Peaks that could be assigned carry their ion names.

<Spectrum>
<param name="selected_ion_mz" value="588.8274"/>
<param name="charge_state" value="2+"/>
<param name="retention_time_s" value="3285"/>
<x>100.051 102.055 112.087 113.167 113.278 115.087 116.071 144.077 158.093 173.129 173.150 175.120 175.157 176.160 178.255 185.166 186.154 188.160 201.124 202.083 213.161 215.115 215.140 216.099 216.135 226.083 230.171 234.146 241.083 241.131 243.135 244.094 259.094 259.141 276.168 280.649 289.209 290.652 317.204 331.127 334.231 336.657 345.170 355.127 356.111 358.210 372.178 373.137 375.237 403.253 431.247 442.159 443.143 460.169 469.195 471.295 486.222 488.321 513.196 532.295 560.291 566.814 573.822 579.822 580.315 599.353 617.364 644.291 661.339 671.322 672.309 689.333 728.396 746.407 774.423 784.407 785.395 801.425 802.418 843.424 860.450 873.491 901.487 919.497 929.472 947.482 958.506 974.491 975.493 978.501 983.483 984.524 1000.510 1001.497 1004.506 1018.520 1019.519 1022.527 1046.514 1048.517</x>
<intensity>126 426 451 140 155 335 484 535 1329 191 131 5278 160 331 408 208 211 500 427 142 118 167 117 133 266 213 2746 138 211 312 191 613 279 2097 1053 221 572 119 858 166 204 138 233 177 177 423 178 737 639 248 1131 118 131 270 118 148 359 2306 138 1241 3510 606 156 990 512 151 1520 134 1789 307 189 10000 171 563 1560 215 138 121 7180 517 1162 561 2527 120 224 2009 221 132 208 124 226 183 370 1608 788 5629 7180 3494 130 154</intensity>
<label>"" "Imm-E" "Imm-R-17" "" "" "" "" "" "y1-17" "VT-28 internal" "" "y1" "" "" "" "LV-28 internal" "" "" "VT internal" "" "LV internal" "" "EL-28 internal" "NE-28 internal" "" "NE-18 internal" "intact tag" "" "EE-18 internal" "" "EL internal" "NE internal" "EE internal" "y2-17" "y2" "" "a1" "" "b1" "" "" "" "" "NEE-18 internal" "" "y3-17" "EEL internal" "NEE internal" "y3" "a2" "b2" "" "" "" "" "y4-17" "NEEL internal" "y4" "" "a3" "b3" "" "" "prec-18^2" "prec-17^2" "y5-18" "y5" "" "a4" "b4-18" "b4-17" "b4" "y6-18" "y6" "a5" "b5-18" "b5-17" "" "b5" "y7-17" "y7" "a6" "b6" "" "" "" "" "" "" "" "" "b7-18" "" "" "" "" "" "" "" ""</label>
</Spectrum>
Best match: [TMT6plex]-SNEELVTR (prob. 0.99)
PTMs: a TMT 6/10/11-plex tag on the N-terminus | Formula: C46[13C]4H86N13[15N]O18 | Calculated mass: 1175.6349 Da | Precursor error: +4.5 ppm | Bonds covered: 7 of 7 | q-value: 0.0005 | Source protein: Ferrous iron transport protein B (Dhaf_0292, B8G0U1) | Protein's organism: Desulfitobacterium hafniense | Measured neutral mass: 1175.640 Da

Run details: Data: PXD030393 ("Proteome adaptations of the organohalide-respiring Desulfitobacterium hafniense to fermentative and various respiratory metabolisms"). The sample analysed here came from Desulfitobacterium hafniense DCB-2. Recorded for this sample: strain: DCB-2; material: cells; extract: OFF-Gel peptide fraction; fraction: 02. The proteins underwent trypsin digestion. The spectra come from Orbitrap Fusion Lumos, and fragmentation was by HCD.